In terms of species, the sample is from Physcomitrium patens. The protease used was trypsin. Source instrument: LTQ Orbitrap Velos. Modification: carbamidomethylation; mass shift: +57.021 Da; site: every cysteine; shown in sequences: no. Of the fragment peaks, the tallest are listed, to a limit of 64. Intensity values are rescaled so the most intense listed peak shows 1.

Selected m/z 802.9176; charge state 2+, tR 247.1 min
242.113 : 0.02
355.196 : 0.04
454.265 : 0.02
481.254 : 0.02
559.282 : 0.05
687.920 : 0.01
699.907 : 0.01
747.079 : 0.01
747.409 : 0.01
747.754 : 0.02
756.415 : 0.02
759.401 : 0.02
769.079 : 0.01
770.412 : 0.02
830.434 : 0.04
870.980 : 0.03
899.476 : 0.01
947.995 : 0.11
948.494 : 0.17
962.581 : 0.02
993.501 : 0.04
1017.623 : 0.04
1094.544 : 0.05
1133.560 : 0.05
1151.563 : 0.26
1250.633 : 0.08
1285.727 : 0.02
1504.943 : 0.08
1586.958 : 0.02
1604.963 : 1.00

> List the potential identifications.
* [Acetyl]-AQLVGTYATVPGTER (prob. 99%)

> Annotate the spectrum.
[(559.282, "y5"), (759.401, "y7"), (830.434, "y8"), (993.501, "y9"), (1094.544, "y10"), (1151.563, "y11"), (1250.633, "y12"), (242.113, "b2"), (355.196, "b3"), (454.265, "b4"), (1133.560, "y11-18")]

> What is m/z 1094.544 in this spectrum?
The ion at m/z 1094.544 is y10, corresponding to the last 10 residues (TYATVPGTER), charge 1+.